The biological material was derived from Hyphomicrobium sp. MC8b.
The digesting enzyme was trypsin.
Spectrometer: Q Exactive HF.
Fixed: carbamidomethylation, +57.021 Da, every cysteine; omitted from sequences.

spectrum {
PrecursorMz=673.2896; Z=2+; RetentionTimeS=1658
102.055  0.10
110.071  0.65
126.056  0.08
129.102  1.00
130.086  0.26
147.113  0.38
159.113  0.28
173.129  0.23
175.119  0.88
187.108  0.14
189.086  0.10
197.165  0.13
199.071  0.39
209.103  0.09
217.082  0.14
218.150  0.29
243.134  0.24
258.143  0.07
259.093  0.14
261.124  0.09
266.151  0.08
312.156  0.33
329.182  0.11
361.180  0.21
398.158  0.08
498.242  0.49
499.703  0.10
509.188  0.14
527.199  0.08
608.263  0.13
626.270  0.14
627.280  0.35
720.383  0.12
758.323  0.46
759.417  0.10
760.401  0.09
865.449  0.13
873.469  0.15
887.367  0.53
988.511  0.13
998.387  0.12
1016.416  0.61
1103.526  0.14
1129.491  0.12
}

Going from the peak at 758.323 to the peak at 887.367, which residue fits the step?
The two peaks differ by 129.044; this matches glutamate (E), residue mass 129.043.

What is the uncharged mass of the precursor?
By the relation M = (m/z − 1.00728) × 2, M is 1344.565 Da.

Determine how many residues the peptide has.
Length: 11 residues.

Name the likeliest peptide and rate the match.
ESIEEMEHADR (0.99)

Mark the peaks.
102.055 is a1+, 110.071 is immonium H, 175.119 is y1+, 189.086 is a2+, 199.071 is b2-H2O+, 209.103 is int. HA, 217.082 is b2+, 243.134 is int. IE, 259.093 is int. EE, 312.156 is b3-H2O+, 361.180 is y3+, 498.242 is y4+, 499.703 is y8-H2O++, 627.280 is y5+, 758.323 is y6+, 887.367 is y7+, 998.387 is y8-H2O+, 1016.416 is y8+, 1129.491 is y9+

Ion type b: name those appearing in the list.
b2.

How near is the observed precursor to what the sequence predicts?
Theory gives m/z 673.2881; the error is then +2.3 ppm.